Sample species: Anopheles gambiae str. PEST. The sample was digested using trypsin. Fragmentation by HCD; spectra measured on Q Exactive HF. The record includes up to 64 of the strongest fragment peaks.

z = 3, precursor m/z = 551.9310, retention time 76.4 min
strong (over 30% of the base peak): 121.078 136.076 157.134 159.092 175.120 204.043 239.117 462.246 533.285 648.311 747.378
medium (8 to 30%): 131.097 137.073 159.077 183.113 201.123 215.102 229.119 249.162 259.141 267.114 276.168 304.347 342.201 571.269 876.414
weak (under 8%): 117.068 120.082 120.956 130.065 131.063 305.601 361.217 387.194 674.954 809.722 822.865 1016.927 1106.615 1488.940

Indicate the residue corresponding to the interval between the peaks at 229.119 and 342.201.
The separation is 113.082, consistent with leucine or isoleucine (L/I) at residue mass 113.084.

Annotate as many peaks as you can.
175.120: y1+ +R
276.168: y2+ +T
462.246: y3+ +W
533.285: y4+ +A
648.311: y5+ +D
747.378: y6+ +V
876.414: y7+ +E
229.119: b2+ +LD
342.201: b3+ +L
259.141: y2-NH3+
201.123: a2+
159.077: int. SA
215.102: int. VD
136.076: immonium Y
159.092: immonium W

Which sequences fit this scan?
LDLYDSAEVDAWTR
Estimated probability: 99%
Could also be: n/a

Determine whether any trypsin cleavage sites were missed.
Missed cleavages: none.

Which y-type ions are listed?
y1, y2, y3, y4, y5, y6 and y7.

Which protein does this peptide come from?
Cytosol aminopeptidase (A0A1S4GWM4), residues 178 to 191; it is shared, with other genes numbering 1.